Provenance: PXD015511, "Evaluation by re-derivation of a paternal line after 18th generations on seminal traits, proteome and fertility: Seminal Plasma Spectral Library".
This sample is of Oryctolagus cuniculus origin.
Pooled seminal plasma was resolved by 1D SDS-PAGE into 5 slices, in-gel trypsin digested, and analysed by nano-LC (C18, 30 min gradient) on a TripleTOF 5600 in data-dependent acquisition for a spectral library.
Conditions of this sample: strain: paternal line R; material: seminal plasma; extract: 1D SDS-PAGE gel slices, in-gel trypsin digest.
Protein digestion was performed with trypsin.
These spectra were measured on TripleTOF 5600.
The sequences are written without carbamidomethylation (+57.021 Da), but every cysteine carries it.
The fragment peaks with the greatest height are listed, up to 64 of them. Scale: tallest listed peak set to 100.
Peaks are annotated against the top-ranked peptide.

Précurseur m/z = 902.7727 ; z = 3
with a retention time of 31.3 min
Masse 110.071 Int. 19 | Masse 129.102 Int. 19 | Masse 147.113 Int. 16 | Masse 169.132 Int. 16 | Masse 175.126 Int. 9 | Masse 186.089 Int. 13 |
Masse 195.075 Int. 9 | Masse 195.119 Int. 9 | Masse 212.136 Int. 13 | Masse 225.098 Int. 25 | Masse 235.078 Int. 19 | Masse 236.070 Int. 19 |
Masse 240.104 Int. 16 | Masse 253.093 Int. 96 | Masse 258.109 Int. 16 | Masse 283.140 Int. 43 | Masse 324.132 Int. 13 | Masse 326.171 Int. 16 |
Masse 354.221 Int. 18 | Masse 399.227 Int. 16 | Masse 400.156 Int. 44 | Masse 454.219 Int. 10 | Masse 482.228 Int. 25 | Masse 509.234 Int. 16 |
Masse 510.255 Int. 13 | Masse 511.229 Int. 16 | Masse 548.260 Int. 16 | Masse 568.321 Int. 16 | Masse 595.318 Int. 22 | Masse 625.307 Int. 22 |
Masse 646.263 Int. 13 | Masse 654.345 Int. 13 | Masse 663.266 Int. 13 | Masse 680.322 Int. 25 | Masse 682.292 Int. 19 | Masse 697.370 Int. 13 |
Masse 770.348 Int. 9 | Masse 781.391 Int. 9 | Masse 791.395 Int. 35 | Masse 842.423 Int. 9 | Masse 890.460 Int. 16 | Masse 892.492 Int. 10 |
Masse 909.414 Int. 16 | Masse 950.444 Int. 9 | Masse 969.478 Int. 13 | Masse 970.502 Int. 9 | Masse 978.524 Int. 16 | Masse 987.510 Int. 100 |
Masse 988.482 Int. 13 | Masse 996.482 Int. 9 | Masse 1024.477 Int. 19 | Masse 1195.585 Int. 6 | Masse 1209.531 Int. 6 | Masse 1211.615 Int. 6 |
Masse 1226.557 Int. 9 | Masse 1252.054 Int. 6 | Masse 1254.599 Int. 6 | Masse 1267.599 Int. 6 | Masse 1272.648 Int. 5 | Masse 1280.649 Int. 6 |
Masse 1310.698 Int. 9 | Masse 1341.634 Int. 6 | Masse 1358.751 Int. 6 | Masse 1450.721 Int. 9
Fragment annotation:
147.113: y1+ +K
548.260: y5+
791.395: y7+ +KD
890.460: y8+ +V
987.510: y9+ +P
253.093: b2+ +DH
400.156: b3+ +F
682.292: b6+ +PAN
909.414: b8+ +VQ
129.102: y1-H2O+
646.263: y6-NH3+
970.502: y9-NH3+
1211.615: y11-NH3+
240.104: b4-H2O++
225.098: a2+
186.089: int AN
258.109: int EQ
283.140: int PAN
326.171: int PVE
110.071: Imm-H
Sequence: DHFPANVQDPVEEQIPVKDQEGSK 0.90
Mods: none; Elemental formula: C117H180N32O42; Intensity explained: 50%; Cleavages seen: 9 of 23; Source protein: Uncharacterized protein (U3KPB9); Position in protein: 216-239; Species: Oryctolagus cuniculus; Measured neutral mass: 2705.296 Da